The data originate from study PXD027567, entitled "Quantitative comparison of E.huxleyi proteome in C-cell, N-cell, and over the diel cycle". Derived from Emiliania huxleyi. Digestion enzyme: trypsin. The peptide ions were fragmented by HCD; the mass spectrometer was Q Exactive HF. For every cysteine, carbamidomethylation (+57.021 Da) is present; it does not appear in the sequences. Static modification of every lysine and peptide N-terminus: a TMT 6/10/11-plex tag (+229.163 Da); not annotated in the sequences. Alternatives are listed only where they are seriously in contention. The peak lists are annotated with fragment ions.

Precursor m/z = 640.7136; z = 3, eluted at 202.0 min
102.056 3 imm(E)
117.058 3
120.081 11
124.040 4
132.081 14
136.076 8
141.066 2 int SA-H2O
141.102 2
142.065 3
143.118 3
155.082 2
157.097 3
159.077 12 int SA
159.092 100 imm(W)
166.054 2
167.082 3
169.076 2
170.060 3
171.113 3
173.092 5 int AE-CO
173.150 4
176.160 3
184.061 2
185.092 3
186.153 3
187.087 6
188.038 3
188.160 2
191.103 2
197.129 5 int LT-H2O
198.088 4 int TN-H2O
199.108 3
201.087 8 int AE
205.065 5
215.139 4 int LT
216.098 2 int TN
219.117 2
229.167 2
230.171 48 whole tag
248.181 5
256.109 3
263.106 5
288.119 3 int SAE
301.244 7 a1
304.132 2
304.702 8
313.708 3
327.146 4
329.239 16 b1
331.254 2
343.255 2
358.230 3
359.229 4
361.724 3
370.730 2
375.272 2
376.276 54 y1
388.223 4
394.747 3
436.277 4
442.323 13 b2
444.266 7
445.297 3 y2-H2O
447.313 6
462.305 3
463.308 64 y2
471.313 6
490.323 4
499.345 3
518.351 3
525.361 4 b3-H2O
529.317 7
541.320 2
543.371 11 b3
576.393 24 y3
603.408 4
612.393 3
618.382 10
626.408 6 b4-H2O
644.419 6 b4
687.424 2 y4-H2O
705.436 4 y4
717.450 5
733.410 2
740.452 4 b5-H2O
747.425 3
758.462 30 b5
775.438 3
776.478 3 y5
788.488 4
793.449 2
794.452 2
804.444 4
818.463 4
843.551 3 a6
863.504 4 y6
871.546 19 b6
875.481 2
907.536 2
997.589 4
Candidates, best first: {"VLTTNLWSAELSK": "very high"}
Modified residues: only the fixed ones | Chemical formula: C82[13C]8H148N18[15N]2O25 | Theoretical neutral mass: 1919.1134 Da | Bonds covered: 12 of 12